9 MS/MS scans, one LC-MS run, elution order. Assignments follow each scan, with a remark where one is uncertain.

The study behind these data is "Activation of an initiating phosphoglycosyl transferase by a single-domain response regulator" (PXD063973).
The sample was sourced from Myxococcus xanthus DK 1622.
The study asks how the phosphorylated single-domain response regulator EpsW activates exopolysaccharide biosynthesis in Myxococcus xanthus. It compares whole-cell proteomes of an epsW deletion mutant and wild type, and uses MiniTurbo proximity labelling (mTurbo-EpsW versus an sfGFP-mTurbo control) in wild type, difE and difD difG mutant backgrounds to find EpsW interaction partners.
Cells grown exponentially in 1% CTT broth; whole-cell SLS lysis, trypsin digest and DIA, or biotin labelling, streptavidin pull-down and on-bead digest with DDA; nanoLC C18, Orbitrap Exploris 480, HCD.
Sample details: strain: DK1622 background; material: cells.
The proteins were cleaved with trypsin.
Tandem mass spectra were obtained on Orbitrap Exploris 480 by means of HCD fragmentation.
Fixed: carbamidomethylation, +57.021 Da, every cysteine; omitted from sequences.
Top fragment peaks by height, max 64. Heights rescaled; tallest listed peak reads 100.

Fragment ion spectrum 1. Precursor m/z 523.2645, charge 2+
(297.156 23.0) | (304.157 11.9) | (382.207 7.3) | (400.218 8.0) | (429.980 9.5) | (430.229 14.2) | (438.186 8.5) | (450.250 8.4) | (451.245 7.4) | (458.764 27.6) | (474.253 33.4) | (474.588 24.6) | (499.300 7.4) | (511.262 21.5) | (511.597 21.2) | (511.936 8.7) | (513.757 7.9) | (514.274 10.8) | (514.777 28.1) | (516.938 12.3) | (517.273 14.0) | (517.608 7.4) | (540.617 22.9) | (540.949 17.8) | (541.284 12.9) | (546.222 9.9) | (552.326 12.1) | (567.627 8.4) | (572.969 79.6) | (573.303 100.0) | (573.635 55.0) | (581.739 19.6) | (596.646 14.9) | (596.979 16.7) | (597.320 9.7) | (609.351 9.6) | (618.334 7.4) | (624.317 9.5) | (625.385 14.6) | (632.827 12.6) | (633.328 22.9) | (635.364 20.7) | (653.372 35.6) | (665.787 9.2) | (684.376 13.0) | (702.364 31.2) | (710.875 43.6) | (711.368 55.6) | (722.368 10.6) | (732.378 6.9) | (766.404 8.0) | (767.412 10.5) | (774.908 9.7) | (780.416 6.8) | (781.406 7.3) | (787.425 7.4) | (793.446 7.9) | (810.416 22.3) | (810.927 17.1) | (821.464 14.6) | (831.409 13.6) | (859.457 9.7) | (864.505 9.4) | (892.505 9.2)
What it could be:
1. ATVGAGGGASVAQ, 0.60
2. other, 0.40
Fragment annotation:
810.416 → b11-H2O
624.317 → b9-H2O
400.218 → b5
382.207 → b5-H2O

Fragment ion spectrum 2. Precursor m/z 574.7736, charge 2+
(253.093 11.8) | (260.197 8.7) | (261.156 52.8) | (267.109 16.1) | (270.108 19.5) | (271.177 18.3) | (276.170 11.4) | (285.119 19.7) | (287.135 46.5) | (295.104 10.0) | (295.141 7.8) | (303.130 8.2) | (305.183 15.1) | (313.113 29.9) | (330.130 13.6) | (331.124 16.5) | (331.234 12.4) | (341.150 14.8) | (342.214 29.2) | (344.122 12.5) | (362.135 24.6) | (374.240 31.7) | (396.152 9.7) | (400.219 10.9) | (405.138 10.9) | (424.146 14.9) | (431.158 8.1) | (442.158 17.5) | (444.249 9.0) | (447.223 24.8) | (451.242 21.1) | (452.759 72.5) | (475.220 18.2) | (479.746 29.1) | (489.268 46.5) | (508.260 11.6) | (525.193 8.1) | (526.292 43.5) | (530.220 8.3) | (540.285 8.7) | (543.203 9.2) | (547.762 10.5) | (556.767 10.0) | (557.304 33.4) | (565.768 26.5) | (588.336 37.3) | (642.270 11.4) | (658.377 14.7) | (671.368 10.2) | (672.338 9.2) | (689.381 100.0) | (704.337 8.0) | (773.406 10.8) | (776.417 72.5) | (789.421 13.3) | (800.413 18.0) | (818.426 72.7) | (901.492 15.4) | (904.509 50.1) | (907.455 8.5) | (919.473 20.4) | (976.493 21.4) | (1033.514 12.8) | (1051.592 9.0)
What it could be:
1. N(+0.98)GGTETVDLNK, 0.99
Fragment annotation:
689.381 → y6
818.426 → y7
261.156 → y2
489.268 → y4
588.336 → y5
374.240 → y3
313.113 → b4-H2O
479.746 → y9-H2O++
565.768 → precursor-H2O++
976.493 → y9
919.473 → y8
800.413 → y7-H2O
442.158 → b5-H2O
331.124 → b4
1033.514 → y10
508.260 → y10-H2O++
642.270 → b7-H2O
671.368 → y6-H2O
543.203 → b6-H2O
303.130 → a4

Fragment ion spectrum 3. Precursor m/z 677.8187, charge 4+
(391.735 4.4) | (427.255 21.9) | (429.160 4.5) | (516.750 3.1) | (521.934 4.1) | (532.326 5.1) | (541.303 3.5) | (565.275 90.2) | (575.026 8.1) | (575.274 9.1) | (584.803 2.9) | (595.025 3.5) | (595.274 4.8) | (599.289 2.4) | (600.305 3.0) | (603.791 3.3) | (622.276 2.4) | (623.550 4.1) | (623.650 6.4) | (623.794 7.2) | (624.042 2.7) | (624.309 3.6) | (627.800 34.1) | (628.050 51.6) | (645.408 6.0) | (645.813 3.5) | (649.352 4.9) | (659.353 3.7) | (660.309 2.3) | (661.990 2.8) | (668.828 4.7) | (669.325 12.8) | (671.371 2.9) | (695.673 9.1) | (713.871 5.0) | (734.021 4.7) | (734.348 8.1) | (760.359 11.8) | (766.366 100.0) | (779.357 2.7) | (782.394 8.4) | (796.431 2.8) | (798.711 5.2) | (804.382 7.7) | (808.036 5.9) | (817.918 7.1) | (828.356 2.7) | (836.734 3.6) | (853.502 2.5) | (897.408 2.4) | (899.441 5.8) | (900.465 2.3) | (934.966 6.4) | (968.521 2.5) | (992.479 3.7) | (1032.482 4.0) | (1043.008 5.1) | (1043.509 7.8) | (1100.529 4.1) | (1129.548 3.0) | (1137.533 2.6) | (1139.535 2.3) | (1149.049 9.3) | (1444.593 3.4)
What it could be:
1. EAPNPDTDAYAHESELDAHLQTKR, 0.99
Specificity: one end was not made by the enzyme
Fragment annotation:
766.366 → y20+++
628.050 → y22++++ 13C
627.800 → y22++++
427.255 → y7++
1149.049 → y20++
695.673 → y18+++
782.394 → y13++
1043.509 → y18++ 13C
804.382 → y21+++
817.918 → y14++
934.966 → y16++
623.650 → y16+++
645.408 → y5
899.441 → y15++
532.326 → y4
1043.008 → y18++
713.871 → y12++
649.352 → y11++
734.021 → y19+++
429.160 → internal-PDTD
391.735 → y6++
521.934 → y13+++
1100.529 → y19++
992.479 → y17++
836.734 → y22+++
541.303 → y9++
661.990 → y17+++
853.502 → y7
968.521 → y8

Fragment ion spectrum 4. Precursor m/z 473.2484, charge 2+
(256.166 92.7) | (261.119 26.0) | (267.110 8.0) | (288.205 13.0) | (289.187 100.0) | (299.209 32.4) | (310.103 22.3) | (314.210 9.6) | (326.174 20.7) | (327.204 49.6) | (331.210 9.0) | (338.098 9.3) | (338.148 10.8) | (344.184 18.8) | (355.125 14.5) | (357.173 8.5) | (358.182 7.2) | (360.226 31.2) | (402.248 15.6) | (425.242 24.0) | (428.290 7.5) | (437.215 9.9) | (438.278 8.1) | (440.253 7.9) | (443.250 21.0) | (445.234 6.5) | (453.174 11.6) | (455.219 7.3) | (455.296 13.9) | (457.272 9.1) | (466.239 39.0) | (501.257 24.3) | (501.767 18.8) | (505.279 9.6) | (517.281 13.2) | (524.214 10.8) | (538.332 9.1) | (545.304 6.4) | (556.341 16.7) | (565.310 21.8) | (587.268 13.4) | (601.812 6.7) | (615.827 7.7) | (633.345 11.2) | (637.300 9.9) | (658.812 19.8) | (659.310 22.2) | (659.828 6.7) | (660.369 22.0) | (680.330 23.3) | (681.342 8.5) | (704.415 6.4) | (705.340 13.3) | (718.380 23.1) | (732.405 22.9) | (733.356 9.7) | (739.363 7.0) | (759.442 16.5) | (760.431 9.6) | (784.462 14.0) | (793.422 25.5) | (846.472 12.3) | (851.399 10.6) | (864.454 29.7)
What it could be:
1. LVTELENQ, 0.55
2. other, 0.45
Fragment annotation:
261.119 → y2
425.242 → b4-H2O
443.250 → b4
556.341 → b5
314.210 → b3
538.332 → b5-H2O

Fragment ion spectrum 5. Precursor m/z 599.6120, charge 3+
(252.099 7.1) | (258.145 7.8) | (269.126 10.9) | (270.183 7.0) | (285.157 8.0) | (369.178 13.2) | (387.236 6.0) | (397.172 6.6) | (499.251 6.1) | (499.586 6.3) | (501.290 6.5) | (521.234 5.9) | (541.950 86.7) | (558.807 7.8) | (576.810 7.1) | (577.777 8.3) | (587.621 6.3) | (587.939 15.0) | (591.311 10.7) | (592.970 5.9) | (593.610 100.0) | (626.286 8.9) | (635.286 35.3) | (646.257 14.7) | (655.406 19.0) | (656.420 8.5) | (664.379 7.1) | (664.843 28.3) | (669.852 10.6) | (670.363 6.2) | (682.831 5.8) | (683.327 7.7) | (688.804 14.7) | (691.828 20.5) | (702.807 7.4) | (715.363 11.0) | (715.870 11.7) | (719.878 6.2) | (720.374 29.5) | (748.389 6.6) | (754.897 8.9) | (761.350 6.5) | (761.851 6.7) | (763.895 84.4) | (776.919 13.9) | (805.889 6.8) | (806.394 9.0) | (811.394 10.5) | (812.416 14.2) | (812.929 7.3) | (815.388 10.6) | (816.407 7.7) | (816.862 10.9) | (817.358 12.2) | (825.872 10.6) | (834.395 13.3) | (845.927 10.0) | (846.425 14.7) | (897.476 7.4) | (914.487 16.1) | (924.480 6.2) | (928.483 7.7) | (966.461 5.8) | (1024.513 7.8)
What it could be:
1. EGDLIDLASNENIVEK plus a calcium ion in place of two protons (+37.947 Da), site not determined, 0.40
2. other, 0.60
Fragment annotation:
593.610 → precursor-H2O+++
635.286 → y11++
691.828 → y12++
834.395 → y15++
825.872 → y15-NH3++
806.394 → y14++ 13C
626.286 → y11-H2O++
577.777 → y10++
258.145 → y2-H2O
683.327 → y12-NH3++
805.889 → y14++
397.172 → b4-H2O
499.586 → y13+++ 13C
499.251 → y13+++
521.234 → y9++
682.831 → y12-H2O++

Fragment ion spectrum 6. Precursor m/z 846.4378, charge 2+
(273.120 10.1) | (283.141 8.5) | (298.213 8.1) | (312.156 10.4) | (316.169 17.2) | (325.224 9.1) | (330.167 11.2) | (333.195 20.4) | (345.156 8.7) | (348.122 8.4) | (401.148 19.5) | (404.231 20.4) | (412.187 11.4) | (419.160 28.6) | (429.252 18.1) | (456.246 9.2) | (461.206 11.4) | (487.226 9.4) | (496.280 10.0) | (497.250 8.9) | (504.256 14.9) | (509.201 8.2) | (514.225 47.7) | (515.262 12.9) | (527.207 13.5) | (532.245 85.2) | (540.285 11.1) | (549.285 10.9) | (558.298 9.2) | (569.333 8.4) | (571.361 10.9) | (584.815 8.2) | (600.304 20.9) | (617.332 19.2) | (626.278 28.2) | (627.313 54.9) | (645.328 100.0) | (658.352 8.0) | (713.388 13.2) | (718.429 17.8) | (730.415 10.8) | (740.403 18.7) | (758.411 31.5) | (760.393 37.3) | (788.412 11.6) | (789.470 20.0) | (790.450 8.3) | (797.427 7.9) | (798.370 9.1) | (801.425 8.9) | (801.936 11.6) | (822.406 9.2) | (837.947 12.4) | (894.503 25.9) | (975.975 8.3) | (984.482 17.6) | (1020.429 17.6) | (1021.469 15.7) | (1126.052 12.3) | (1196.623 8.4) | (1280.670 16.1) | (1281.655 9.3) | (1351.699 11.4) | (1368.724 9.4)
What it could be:
1. TAPAAGDDVPVKFVFAS, 0.75
2. other, 0.25
Fragment annotation:
760.393 → y15++
758.411 → b15++
894.503 → y8
1280.670 → y12
1351.699 → y13
1368.724 → b14
798.370 → b9

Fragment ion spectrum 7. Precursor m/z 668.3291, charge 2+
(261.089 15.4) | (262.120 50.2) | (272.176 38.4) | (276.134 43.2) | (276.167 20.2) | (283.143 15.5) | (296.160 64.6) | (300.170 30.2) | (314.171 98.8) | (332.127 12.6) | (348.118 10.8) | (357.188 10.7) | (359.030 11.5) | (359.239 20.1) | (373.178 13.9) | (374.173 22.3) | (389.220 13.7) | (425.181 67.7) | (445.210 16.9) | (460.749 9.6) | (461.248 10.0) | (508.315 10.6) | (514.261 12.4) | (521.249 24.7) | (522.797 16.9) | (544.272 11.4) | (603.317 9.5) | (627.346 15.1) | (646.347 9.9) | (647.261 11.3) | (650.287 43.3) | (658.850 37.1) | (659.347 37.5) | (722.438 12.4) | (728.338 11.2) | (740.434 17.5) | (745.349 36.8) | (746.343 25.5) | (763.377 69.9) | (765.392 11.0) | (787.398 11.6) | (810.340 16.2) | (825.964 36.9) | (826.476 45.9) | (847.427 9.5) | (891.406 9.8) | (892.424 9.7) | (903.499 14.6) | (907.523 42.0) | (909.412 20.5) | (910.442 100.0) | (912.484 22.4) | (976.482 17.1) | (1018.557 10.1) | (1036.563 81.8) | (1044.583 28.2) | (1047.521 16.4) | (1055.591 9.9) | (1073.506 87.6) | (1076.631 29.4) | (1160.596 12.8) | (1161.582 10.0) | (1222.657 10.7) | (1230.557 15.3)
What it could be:
1. LMEAVDSYIPTP, 0.99
Specificity: one end was not made by the enzyme
Fragment annotation:
314.171 → y3
1073.506 → y10-H2O
296.160 → y3-H2O
659.347 → y6-H2O
746.343 → b7
374.173 → b3
909.412 → b8
445.210 → b4
332.127 → internal-MEA
544.272 → b5
728.338 → b7-H2O
891.406 → b8-H2O

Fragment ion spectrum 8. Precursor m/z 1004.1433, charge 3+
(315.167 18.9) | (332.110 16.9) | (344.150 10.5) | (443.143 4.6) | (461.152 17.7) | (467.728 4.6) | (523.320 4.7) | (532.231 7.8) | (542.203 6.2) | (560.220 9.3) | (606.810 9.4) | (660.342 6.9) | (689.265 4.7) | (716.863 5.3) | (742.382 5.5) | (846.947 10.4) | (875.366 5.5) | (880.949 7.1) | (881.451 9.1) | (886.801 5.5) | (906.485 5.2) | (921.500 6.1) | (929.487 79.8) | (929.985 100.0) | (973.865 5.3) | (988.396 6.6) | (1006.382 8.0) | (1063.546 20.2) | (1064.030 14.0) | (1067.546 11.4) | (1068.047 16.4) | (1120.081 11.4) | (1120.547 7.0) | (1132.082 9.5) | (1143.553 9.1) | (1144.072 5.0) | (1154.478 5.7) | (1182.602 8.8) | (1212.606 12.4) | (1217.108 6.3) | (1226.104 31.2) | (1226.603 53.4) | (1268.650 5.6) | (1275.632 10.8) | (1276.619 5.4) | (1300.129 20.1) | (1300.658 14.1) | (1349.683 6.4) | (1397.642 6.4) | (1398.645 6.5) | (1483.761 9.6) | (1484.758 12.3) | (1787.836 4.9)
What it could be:
1. SEDEVSTEEFPPRPPTPPSPSSPHFLF, 0.90
Specificity: one end was not made by the enzyme
Fragment annotation:
929.985 → y17++ 13C
929.487 → y17++
1226.603 → y22++ 13C
1226.104 → y22++
461.152 → b4
332.110 → b3
1068.047 → y19++ 13C
1212.606 → y11
1067.546 → y19++
1275.632 → y23++
1132.082 → y20++
606.810 → y11++
560.220 → b5
881.451 → y16++ 13C
1182.602 → y21++
1006.382 → b9
880.949 → y16++
660.342 → y5
1217.108 → y22-H2O++
542.203 → b5-H2O
443.143 → b4-H2O

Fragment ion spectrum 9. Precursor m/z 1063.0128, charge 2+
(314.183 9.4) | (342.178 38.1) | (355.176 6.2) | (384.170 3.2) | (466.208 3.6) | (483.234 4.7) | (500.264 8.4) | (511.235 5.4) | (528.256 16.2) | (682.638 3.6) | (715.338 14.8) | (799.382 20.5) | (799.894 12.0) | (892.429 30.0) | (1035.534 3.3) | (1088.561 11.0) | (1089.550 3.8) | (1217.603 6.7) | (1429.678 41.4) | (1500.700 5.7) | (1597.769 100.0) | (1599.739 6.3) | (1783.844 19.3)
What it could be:
1. NAGVWPAPDEPVWEMSLAR, 0.90
Specificity: one end was not made by the enzyme
Fragment annotation:
1597.769 → y14
1429.678 → y12
342.178 → b4
892.429 → y7
799.382 → y14++
1783.844 → y15
528.256 → b5
715.338 → y12++
1088.561 → y9
314.183 → a4
500.264 → a5
1217.603 → y10
355.176 → internal-WPA
1500.700 → y13
511.235 → b5-NH3